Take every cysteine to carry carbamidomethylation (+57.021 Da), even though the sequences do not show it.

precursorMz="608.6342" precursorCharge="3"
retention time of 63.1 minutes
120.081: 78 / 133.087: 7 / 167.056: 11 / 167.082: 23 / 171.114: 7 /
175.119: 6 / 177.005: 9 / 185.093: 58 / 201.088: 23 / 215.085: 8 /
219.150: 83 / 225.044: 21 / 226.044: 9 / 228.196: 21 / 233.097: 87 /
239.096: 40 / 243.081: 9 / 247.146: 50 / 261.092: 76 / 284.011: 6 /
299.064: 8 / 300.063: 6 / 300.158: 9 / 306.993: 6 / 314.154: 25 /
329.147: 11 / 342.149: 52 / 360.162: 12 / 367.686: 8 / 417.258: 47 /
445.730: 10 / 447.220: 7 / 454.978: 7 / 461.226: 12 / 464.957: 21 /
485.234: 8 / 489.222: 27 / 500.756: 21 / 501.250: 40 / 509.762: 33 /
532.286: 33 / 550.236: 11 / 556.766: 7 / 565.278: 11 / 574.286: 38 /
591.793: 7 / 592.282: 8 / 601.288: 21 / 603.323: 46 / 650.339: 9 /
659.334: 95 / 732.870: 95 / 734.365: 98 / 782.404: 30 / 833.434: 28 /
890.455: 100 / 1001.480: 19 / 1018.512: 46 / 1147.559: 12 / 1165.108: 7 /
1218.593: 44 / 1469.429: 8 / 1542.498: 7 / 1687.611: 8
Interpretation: EMVFVAEQGVMADKNR
ID confidence: 0.99
Modifications: none
Formula: C77H126N22O25S2
Error: +5.6 ppm
Bonds covered: 13 of 15
Organism: Homo sapiens
Precursor neutral mass: 1822.881 Da
Order not shown by the fragments: E1-M2, K14-N15
Peak assignments: 120.081 [immonium F], 171.114 [int VA], 175.119 [y1], 201.088 [int AE], 219.150 [int VF-CO], 233.097 [a2], 243.081 [b2-H2O], 247.146 [int VF], 261.092 [b2], 300.158 [int VAE], 329.147 [int AEQ], 342.149 [b3-H2O], 360.162 [b3], 367.686 [y6^2], 417.258 [y3], 445.730 [y8^2], 489.222 [b4-H2O], 500.756 [y9-H2O^2], 501.250 [y9-NH3^2], 509.762 [y9^2], 532.286 [y4], 565.278 [y10-H2O^2], 574.286 [y10^2], 601.288 [y11-NH3^2], 603.323 [y5], 659.334 [y12^2], 732.870 [y13^2], 734.365 [y6], 782.404 [y14^2], 833.434 [y7], 890.455 [y8], 1001.480 [y9-NH3], 1018.512 [y9], 1147.559 [y10], 1218.593 [y11]

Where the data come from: Species sampled: Homo sapiens. Protease: trypsin. Peptides were fragmented with HCD.